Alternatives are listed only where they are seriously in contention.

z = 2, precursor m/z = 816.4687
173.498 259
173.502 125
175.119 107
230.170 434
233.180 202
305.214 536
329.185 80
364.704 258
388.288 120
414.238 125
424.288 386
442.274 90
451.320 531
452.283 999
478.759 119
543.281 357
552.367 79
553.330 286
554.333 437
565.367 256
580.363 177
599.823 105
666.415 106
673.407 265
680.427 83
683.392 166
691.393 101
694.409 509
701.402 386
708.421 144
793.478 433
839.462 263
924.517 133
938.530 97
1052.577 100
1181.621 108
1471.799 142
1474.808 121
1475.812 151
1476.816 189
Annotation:
y1: 451.32
y2: 580.36
y3: 708.42
y4: 839.46
y5: 938.53
b1: 452.28
b2: 565.37
b3: 694.41
b4: 793.48
b5: 924.52
b6: 1052.58
b7: 1181.62
y3-NH3: 691.39
a1: 424.29
a3: 666.42
tag ion: 305.21
Interpretation: [TMTpro]-FLEVMQEK[TMTpro], 99%
Modified residues: a TMTpro tag on the N-terminus and a TMTpro tag on K8
Formula: C62[13C]14H124N12[15N]4O20S
Calculated monoisotopic mass: 1630.9250 Da
Precursor mass error: -1.3 ppm
Explained intensity: 51%
Bonds covered: 7 of 7
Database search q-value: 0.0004
Species: Rattus norvegicus
Measured neutral mass: 1630.923 Da
Stretches of unproven order: none

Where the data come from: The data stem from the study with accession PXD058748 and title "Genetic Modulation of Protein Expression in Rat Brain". Taxon: Rattus norvegicus. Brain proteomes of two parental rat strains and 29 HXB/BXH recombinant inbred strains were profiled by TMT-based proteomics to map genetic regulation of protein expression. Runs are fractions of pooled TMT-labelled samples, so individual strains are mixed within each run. Recorded for this sample: material: whole brain. Digestion of the proteins employed trypsin. Data were collected with HCD fragmentation on Orbitrap Fusion.